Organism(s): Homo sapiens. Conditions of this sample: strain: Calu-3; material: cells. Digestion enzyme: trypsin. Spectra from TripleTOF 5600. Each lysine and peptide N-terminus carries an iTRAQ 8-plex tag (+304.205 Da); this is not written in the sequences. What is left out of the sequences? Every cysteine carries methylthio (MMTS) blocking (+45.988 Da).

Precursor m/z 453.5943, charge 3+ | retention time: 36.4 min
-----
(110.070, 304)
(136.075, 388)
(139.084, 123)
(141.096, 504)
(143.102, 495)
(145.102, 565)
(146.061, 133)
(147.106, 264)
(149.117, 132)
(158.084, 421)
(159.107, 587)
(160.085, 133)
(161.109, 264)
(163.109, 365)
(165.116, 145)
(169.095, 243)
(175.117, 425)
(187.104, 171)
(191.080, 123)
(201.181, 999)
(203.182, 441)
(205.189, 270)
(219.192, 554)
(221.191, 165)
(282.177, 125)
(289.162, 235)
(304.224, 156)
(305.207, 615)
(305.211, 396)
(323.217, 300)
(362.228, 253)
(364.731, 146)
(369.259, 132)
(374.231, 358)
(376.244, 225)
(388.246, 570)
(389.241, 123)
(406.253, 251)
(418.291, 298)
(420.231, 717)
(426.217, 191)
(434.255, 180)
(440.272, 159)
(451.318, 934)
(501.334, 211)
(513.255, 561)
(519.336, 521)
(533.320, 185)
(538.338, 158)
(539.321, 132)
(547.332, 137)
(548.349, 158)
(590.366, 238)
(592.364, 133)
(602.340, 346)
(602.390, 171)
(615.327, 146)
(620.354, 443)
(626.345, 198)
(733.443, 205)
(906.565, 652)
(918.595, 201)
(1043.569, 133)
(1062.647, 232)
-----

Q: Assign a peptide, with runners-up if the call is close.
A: {"DLSLLSHGGR": "99%"}

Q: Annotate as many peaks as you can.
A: {"y1": 175.117, "y3": 289.162, "y4": 426.217, "y5": 513.255, "y6": 626.345, "b1": 420.231, "b2": 533.320, "b3": 620.354, "b4": 733.443, "b3-H2O": 602.340, "a3": 592.364, "imm(H)": 110.070, "tag ion": 305.211}

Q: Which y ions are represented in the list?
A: y1, y3, y4, y5 and y6.

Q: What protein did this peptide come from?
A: Quinone oxidoreductase (CRYZ, Q08257), residues 233 to 242.